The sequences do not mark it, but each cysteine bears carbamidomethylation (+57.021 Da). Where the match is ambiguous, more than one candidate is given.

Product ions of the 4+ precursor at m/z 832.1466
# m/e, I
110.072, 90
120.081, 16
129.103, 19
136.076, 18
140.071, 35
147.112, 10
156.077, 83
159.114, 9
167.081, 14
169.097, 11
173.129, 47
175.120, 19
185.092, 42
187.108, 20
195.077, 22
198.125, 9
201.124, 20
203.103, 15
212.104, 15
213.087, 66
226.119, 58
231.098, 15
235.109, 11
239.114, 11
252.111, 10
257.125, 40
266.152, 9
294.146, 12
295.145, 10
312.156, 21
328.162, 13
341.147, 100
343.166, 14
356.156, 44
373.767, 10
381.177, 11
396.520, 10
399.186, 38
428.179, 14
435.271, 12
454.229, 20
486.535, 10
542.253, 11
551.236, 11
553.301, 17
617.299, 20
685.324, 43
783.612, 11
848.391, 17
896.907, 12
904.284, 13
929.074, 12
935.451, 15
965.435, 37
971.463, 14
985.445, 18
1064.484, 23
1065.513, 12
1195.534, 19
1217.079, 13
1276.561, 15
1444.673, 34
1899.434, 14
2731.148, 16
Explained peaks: 110.072 = imm H, 120.081 = imm F, 136.076 = imm Y, 156.077 = y1+, 159.114 = internal VS-CO, 167.081 = internal SP-H2O, 169.097 = internal PA, 173.129 = internal TV-CO, 185.092 = internal SP, 187.108 = internal VS, 198.125 = internal PQ-CO, 201.124 = internal TV, 203.103 = a2+, 213.087 = b2-H2O+, 226.119 = internal PQ, 231.098 = b2+, 235.109 = internal FS, 239.114 = y2-H2O+, 252.111 = internal HN, 257.125 = y2+, 312.156 = b3-H2O+, 328.162 = y3+, 341.147 = internal PQD, 343.166 = y6++, 399.186 = b4-H2O+, 428.179 = internal SPQD, 454.229 = internal PQDI, 553.301 = internal PQDIV, 685.324 = y6+, 848.391 = y7+, 896.907 = y15++, 965.435 = y16++, 985.445 = y8+, 1276.561 = y10+, 1444.673 = y12+
Putative IDs:
1. ETVSPQDIVQDAIHNFSPAYQHYTQQATH, strong, 90%
Taxon: Homo sapiens | Observed mass: 3324.557 Da | Residues the ladder does not order: E1-T2, V3-I13, N15-S17, P18-A19, Y20-Q21, T24-Q26

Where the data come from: The sample was prepared from Homo sapiens. Which fragmentation method? HCD.